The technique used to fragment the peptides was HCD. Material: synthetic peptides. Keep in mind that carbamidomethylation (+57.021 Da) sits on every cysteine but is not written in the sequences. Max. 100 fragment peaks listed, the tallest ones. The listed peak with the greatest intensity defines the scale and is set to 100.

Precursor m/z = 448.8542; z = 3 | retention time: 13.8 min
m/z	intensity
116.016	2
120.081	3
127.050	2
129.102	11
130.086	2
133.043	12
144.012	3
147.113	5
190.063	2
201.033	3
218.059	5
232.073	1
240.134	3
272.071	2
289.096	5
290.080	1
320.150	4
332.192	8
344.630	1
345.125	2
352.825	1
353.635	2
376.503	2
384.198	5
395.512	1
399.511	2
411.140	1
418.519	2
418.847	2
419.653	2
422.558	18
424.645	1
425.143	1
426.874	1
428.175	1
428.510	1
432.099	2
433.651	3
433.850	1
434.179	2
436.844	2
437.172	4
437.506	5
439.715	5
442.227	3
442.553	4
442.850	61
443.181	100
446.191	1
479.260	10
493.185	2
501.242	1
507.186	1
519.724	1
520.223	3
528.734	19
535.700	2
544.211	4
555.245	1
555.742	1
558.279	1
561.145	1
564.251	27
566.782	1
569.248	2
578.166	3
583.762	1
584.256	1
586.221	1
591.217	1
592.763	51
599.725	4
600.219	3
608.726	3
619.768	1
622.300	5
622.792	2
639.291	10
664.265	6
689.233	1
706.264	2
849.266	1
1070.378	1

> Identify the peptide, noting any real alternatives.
{"CGACEKCFGQK": "99%"}

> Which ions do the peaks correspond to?
| m/z | ion |
|---|---|
| 120.08 | imm. F |
| 129.10 | y1-18 |
| 130.09 | y1-17 |
| 133.04 | a1 |
| 147.11 | y1 |
| 190.06 | a2 |
| 218.06 | b2 |
| 232.07 | int(AC) |
| 240.13 | y4^2+ |
| 272.07 | int(CE-18) |
| 289.10 | b3 |
| 290.08 | int(CE) |
| 320.15 | y5^2+ |
| 332.19 | y3 |
| 344.63 | b6-18^2+ |
| 345.13 | b6-17^2+ |
| 352.83 | y8^3+ |
| 353.64 | b6^2+ |
| 376.50 | y9^3+ |
| 384.20 | y6^2+ |
| 395.51 | y10^3+ |
| 424.65 | b7-18^2+ |
| 433.65 | b7^2+ |
| 439.72 | y7-18^2+ |
| 442.85 | precursor-18^3+ |
| 443.18 | precursor-17^3+ |
| 479.26 | y4 |
| 493.19 | int(CFGQ) |
| 507.19 | b8^2+ |
| 519.72 | y8-18^2+ |
| 520.22 | y8-17^2+ |
| 528.73 | y8^2+ |
| 535.70 | b9^2+ |
| 555.25 | y9-18^2+ |
| 555.74 | y9-17^2+ |
| 564.25 | y9^2+ |
| 578.17 | b5 |
| 583.76 | y10-18^2+ |
| 591.22 | b10-17^2+ |
| 592.76 | y10^2+ |
| 599.73 | b10^2+ |
| 639.29 | y5 |
| 689.23 | b6-17 |
| 706.26 | b6 |
| 849.27 | b7-17 |
| 1070.38 | b9 |